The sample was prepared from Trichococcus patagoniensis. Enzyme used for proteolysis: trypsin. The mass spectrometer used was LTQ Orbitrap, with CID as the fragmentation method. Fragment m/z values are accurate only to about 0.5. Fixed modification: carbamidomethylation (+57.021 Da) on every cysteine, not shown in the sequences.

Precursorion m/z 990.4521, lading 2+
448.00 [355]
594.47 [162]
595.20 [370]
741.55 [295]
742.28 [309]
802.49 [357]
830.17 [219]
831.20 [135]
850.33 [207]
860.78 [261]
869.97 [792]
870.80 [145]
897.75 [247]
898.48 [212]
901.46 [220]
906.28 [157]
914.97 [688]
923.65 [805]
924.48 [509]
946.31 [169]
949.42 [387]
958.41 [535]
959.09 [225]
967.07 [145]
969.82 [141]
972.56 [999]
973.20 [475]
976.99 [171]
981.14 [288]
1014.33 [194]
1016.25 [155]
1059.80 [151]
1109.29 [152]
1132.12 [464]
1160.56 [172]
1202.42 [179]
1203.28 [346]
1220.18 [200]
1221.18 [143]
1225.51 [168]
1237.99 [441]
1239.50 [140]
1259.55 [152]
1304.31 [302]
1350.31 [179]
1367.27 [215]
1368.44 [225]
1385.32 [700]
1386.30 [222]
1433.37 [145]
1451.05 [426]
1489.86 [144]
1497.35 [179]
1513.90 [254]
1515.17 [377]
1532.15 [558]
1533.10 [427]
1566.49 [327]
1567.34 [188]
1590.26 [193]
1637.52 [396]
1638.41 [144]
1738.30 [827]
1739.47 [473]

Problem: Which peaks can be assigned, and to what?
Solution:
y4: 448.00
y5 +F: 595.20
y6 +F: 742.28
y9 +FNE: 1132.12
y10 +A: 1203.28
y11 +T: 1304.31
y13 +DM[+15.9949]: 1566.49
y14 +A: 1637.52
y15 +T: 1738.30
y15++: 869.97
b10: 1109.29
b12 +EF: 1385.32
y12-H2O: 1433.37
y15-H2O++: 860.78
b8-H2O: 830.17
b12-H2O: 1367.27
b12-NH3: 1368.44
parent-H2O++: 981.14
b12 13C: 1386.30
y13 13C: 1567.34
y14 13C: 1638.41
y15 13C: 1739.47

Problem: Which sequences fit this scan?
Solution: IQTADM[+15.9949]TAFNEFFGKED
Conf.: 99%

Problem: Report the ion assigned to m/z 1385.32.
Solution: m/z 1385.32 is assigned as b12, that is, the first 12 residues (IQTADMTAFNEF), charge 1+.

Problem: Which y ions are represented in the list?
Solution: y4, y5, y6, y9, y10, y11, y13, y14 and y15.

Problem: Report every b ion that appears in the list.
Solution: b10 and b12.

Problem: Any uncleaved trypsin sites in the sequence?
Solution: The missed-cleavage count is 1, with no cut after K15.